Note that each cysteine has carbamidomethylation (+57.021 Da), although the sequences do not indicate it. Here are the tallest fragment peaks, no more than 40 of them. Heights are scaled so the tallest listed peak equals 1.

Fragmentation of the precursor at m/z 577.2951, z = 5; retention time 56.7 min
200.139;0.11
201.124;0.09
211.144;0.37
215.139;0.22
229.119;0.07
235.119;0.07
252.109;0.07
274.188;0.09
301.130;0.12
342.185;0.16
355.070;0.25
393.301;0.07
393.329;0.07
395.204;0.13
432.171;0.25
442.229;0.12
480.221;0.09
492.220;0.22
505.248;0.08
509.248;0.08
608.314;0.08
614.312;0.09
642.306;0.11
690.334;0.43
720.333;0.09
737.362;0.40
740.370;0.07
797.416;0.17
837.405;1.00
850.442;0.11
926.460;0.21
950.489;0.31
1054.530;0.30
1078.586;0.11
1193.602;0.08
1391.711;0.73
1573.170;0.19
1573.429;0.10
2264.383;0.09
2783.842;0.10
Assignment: KEHNVELPIMYHPTDKLFNCIQR (almost certain, 99%)
Modifications: only the fixed ones | Calculated monoisotopic mass: 2881.4367 Da | Precursor mass error: +0.8 ppm | Bonds covered: 11 of 22
Annotated peaks:
201.124	internal VE-28
211.144	internal LP
229.119	internal VE
235.119	internal HP
252.109	internal HN
301.130	internal YH
342.185	internal PIM
395.204	b3
432.171	internal MYH
442.229	internal PTDK
480.221	internal EHNV
492.220	b4-17
505.248	internal PIMY
509.248	b4
608.314	b5
642.306	internal PIMYH
690.334	y5
720.333	b6-17
737.362	b6
837.405	y6
850.442	b7
950.489	y7
1078.586	y8
1193.602	y9
1391.711	y11

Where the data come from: Sampled organism(s): Schistosoma mansoni. Conditions of this sample: material: esophageal fragment; time: adult, 45 days after mouse infection. The sample was digested using trypsin.